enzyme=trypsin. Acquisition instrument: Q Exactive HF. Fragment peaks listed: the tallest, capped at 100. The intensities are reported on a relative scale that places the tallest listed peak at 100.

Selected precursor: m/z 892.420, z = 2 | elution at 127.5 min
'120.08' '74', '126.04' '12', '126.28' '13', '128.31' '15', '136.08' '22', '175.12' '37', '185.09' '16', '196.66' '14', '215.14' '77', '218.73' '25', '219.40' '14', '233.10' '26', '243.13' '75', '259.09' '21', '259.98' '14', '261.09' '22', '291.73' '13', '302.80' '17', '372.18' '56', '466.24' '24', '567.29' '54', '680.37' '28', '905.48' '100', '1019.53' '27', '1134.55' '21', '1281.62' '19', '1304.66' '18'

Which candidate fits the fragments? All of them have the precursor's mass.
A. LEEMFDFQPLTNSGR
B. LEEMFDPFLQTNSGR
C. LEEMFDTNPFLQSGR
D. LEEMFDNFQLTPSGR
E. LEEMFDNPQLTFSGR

E

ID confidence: secure
Labelled peaks: 905.48 y8 | 215.14 a2 | 243.13 b2 | 120.08 Imm-F | 372.18 b3 | 567.29 y5 | 175.12 y1 | 680.37 y6 | 1019.53 y9 | 233.10 internal EM-CO | 466.24 y4 | 261.09 internal EM | 1134.55 y10 | 259.09 internal EE | 1281.62 y11